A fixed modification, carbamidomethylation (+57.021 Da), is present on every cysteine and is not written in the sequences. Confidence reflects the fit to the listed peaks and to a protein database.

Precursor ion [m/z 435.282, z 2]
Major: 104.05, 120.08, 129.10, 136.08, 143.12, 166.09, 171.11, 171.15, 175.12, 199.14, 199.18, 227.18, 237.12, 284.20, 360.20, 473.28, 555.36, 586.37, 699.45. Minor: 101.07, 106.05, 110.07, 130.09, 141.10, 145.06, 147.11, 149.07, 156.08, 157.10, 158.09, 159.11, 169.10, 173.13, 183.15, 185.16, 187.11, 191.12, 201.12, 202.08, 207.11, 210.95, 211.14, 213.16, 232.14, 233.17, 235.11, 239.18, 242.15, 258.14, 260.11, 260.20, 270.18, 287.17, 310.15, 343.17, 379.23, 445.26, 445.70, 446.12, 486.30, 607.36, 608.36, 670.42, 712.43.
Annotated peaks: 175.12 [y1 +R]; 232.14 [y2 +G]; 360.20 [y3 +Q]; 473.28 [y4 +L]; 586.37 [y5 +L]; 699.45 [y6 +L]; 284.20 [b2 +K(ac)L]; 158.09 [y1-NH3]; 343.17 [y3-NH3]; 143.12 [a1]; 101.07 [imm Q]
Sequence: K(ac)LLLQGR
Confidence: 0.65
Lower-ranked matches: (ac)-KLLLQGR (0.30)
Too few site-determining ions to place the modification firmly.

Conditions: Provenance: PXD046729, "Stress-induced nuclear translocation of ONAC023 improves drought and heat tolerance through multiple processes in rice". Species sampled: Oryza sativa. Experimental condition: strain: Zhonghua 11 (japonica); material: seedlings; extract: anti-FLAG immunoprecipitation, in-gel trypsin digest. Mass spectrometer: LTQ Orbitrap Velos.